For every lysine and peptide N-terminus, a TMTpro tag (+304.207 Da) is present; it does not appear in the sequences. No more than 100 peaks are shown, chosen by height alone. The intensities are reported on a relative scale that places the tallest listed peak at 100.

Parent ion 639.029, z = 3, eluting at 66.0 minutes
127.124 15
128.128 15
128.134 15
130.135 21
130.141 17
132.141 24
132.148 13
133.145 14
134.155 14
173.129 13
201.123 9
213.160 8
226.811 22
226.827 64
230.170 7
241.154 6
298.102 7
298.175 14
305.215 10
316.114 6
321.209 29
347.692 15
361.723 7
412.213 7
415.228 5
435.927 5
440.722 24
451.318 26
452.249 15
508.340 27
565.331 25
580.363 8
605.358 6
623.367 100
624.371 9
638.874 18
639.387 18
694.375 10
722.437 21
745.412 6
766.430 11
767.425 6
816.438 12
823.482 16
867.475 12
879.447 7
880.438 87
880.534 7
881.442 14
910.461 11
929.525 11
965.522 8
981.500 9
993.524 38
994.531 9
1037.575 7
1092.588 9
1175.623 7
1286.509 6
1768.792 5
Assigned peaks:
y1	451.318
y2	508.340
y3	623.367
y4	722.437
y4 2+	361.723
y5	823.482
b1	452.249
b2	565.331
b3	694.375
b5	880.438
b6	993.524
b7	1092.588
y3-H2O	605.358
b5-CH4SO	816.438
b6-CH4SO	929.525
b8-H2O	1175.623
a6	965.522
int VT-CO	173.129
int VT	201.123
int LV	213.160
int EEG-H2O	298.102
int EEG	316.114
whole tag	305.215
reporter ion	127.124
reporter ion	128.128
reporter ion	128.134
reporter ion	130.135
reporter ion	130.141
reporter ion	132.141
reporter ion	132.148
reporter ion	133.145
reporter ion	134.155
y3 isotope	624.371
b5 isotope	881.442
b6 isotope	994.531
Peptide call: M(+15.99)IEEGLVTVN(+0.98)GK [secure]
Modified residues: oxidation on M1 and deamidation on N10; Formula: C71[13C]14H145N15[15N]4O27S; Calculated monoisotopic mass: 1914.0629 Da; Intensity explained: 66%; Bonds covered: 10 of 11; Species: Bdellovibrio bacteriovorus; Measured neutral mass: 1914.065 Da; Residues whose order the peaks leave open: E4-G5

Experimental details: Enzymatic digestion was performed using trypsin. Acquisition instrument: Orbitrap Fusion Lumos.